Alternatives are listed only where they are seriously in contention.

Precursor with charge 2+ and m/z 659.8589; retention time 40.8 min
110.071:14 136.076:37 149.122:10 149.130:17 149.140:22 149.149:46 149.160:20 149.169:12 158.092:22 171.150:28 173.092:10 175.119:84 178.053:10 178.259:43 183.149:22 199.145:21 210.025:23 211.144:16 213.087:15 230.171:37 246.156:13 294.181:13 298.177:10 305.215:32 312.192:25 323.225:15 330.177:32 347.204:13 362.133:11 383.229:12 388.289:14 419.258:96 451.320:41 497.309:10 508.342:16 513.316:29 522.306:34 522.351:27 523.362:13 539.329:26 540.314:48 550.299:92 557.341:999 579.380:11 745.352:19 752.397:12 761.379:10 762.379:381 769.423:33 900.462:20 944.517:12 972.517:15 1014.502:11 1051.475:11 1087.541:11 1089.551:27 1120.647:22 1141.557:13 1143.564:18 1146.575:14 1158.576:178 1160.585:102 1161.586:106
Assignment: (+304.21)-NMPDPITAR
Confidence in the match: very high, 99%
Modifications: a TMTpro tag on the N-terminus; Formula: C50[13C]7H96N14[15N]2O17S; Error: -0.2 ppm; Share of listed intensity explained: 66%; Source protein: Serine hydrolase RBBP9 (Rbbp9, O88851); Protein positions: 43-51; Protein's organism: Mus musculus; Residues whose order the peaks leave open: P3-D4, P5-I6
What each peak is: 158.092 y1-NH3; 173.092 internal-TA; 175.119 y1; 183.149 internal-PI-CO; 211.144 internal-PI; 213.087 internal-PD; 246.156 y2; 294.181 internal-PIT-H2O; 305.215 cleaved tag; 312.192 internal-PIT; 330.177 y3-NH3; 347.204 y3; 383.229 internal-PITA; 419.258 b1; 522.306 a2; 539.329 y5-H2O; 540.314 y5-NH3; 550.299 b2; 557.341 y5; 745.352 b4-NH3; 752.397 y7-NH3; 762.379 b4; 769.423 y7; 900.462 y8; 944.517 a6; 972.517 b6

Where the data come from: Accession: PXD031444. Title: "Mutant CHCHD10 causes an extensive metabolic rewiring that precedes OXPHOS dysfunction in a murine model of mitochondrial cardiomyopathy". Sample from Mus musculus. Protein digestion was performed with trypsin. Note that the data were acquired on Orbitrap Fusion Lumos with HCD fragmentation.